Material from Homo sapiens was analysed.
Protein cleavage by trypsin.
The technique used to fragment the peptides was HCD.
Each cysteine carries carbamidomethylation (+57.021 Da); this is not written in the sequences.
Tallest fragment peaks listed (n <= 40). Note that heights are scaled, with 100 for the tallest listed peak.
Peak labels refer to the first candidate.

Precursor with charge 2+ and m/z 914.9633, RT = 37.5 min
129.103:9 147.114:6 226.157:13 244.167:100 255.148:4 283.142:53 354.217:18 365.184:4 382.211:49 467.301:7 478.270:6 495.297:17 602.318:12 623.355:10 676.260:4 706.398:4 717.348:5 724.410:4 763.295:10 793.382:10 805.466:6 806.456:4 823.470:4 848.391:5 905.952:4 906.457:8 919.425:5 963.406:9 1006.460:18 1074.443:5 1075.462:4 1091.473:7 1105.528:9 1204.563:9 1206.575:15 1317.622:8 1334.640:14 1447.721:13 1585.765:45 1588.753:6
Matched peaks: y1 147.114 | y2 244.167 | y5 602.318 | y6 717.348 | y7 848.391 | y8 919.425 | y9 1006.460 | y10 1105.528 | y11 1206.575 | y12 1334.640 | y13 1447.721 | b3 283.142 | b4 382.211 | b5 495.297 | b6 623.355 | b7 724.410 | b8 823.470 | b15 1585.765 | b15++ 793.382 | y1-H2O 129.103 | y2-H2O 226.157 | b4-NH3 365.184 | b5-NH3 478.270 | b7-H2O 706.398 | b8-H2O 805.466 | a3 255.148 | a4 354.217 | a5 467.301 | p-NH3++ 906.457
Interpretation: PGQVIQTVSAMDKDDPK
Chance of being right: 99%
PTMs: none | Formula: C77H129N21O28S | Theoretical neutral mass: 1827.9037 Da | Share of listed intensity explained: 87% | Species: Homo sapiens | Measured neutral mass: 1827.912 Da